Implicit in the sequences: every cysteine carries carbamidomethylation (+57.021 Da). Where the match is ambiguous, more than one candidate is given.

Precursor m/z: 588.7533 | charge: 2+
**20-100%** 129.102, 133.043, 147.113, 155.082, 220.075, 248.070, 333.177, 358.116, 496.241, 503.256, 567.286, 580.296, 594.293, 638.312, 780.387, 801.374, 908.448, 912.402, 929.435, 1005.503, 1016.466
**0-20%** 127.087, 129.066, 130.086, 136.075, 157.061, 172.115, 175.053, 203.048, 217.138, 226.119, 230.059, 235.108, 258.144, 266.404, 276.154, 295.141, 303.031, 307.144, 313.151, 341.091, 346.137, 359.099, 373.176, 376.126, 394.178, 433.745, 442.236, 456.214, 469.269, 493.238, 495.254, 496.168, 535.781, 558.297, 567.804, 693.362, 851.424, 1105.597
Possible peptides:
* CSQYAAYGEK (99%)
Modified residues: only the fixed ones
Mass error: +0.3 ppm
Bond coverage: 9 of 9
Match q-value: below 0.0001
From protein: Vitamin D-binding protein (GC, P02774)
Taxon: Homo sapiens
Cleavage: one end was not made by the enzyme
Residues whose order the peaks leave open: none
Peak labels: 147.113 y1, 276.154 y2, 333.177 y3, 496.241 y4, 567.286 y5, 638.312 y6, 801.374 y7, 929.435 y8, 1016.466 y9, 248.070 b2, 376.126 b3, 129.102 y1-H2O, 130.086 y1-NH3, 258.144 y2-H2O, 912.402 y8-NH3, 456.214 y8-H2O++, 230.059 b2-H2O, 358.116 b3-H2O, 359.099 b3-NH3, 133.043 a1, 220.075 a2, 235.108 internal YA, 136.075 immonium Y

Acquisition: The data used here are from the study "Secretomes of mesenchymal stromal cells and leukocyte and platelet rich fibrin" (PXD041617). Species: Homo sapiens. enzyme=trypsin. Fragment spectra were generated by HCD and measured on LTQ Orbitrap Elite.